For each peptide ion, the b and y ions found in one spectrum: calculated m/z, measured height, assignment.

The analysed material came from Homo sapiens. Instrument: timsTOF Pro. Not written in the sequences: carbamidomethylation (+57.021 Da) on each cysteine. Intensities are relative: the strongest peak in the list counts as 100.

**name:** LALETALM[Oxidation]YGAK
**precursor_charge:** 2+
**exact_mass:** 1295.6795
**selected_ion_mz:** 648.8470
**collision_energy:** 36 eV
m/z 1183.60: 6 = y11, m/z 999.48: 64 = y9, m/z 870.44: 52 = y8, m/z 769.39: 44 = y7, m/z 698.35: 44 = y6, m/z 585.27: 39 = y5
m/z 528.30: 40 = b5, m/z 438.23: 100 = y4, m/z 427.26: 78 = b4

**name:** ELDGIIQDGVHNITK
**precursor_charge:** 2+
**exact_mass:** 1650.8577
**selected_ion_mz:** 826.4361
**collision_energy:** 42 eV
m/z 1404.71: 6 = b13, m/z 1294.71: 20 = y12, m/z 1291.63: 25 = b12, m/z 1237.69: 41 = y11, m/z 1177.58: 39 = b11, m/z 1124.61: 95 = y10
m/z 1040.53: 23 = b10, m/z 1011.52: 33 = y9, m/z 884.44: 41 = b8, m/z 883.46: 47 = y8, m/z 769.41: 40 = b7, m/z 768.44: 63 = y7
m/z 641.35: 36 = b6, m/z 612.35: 92 = y5, m/z 528.27: 100 = b5, m/z 475.29: 58 = y4, m/z 415.18: 33 = b4, m/z 361.24: 55 = y3
m/z 358.16: 52 = b3

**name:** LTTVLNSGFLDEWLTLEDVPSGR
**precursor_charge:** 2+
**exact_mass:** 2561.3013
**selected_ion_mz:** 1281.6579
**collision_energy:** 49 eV
m/z 1629.81: 9 = y14, m/z 1272.66: 34 = y11, m/z 1086.58: 83 = y10, m/z 973.49: 50 = y9, m/z 933.50: 46 = b9, m/z 872.45: 85 = y8
m/z 759.36: 100 = y7, m/z 630.32: 34 = y6, m/z 416.23: 93 = y4

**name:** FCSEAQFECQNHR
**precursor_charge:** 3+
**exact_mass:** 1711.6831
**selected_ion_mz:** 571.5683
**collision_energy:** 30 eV
m/z 1189.52: 30 = y9, m/z 990.42: 45 = y7, m/z 843.35: 28 = y6, m/z 783.31: 78 = y12^2+, m/z 723.28: 52 = b6, m/z 714.31: 51 = y5
m/z 703.30: 59 = y11^2+, m/z 659.78: 95 = y10^2+, m/z 595.26: 100 = y9^2+, m/z 595.22: 47 = b5, m/z 554.28: 32 = y4, m/z 495.71: 63 = y7^2+
m/z 426.22: 40 = y3, m/z 422.18: 49 = y6^2+, m/z 312.18: 48 = y2

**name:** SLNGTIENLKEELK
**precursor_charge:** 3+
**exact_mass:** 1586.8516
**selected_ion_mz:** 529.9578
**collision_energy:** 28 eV
m/z 1216.68: 57 = y10, m/z 1115.63: 31 = y9, m/z 1002.55: 68 = y8, m/z 873.50: 32 = y7, m/z 759.46: 57 = y6, m/z 646.38: 94 = y5
m/z 637.35: 92 = y11^2+, m/z 608.84: 65 = y10^2+, m/z 518.28: 100 = y4, m/z 501.78: 40 = y8^2+, m/z 437.26: 48 = y7^2+, m/z 260.20: 61 = y2

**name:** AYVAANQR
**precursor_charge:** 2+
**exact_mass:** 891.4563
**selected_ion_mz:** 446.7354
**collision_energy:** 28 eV
m/z 821.43: 28 = y7, m/z 658.36: 100 = y6, m/z 559.29: 57 = y5, m/z 488.26: 36 = y4, m/z 417.22: 41 = y3, m/z 334.18: 20 = b3
m/z 235.11: 40 = b2

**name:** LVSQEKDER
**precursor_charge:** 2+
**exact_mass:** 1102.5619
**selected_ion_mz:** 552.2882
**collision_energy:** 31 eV
m/z 990.49: 74 = y8, m/z 891.42: 100 = y7, m/z 804.38: 64 = y6, m/z 800.41: 61 = b7, m/z 685.39: 53 = b6, m/z 676.33: 52 = y5
m/z 547.28: 69 = y4, m/z 419.19: 76 = y3, m/z 304.16: 88 = y2